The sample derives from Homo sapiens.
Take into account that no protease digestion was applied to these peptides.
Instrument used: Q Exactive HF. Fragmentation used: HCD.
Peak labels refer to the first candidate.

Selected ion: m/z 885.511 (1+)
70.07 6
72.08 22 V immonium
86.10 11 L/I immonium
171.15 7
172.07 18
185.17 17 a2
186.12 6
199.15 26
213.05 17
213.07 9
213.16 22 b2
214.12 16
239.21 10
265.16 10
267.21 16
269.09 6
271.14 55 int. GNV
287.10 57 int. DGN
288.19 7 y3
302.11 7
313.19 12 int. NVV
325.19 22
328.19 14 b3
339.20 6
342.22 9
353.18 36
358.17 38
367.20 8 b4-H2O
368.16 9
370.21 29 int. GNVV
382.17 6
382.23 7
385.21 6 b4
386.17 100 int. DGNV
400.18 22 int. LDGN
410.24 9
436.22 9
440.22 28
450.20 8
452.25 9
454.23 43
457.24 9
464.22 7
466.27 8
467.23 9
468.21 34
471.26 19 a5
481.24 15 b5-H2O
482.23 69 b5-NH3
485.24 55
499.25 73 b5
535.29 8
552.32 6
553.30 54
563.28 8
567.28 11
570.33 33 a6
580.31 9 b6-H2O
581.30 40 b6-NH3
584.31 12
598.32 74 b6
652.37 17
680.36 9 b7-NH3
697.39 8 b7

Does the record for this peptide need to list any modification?
None to report.

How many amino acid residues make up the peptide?
Length: 9 residues.

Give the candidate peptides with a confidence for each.
VLDGNVVGI [secure, 99%]

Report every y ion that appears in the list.
y3.

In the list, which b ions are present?
b2, b3, b4, b5, b6 and b7.

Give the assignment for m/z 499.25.
m/z 499.25 is b5: the first 5 residues (VLDGN), charge 1+.

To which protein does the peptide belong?
N-acetylaspartate synthetase (NAT8L, Q8N9F0), residues 188 to 196.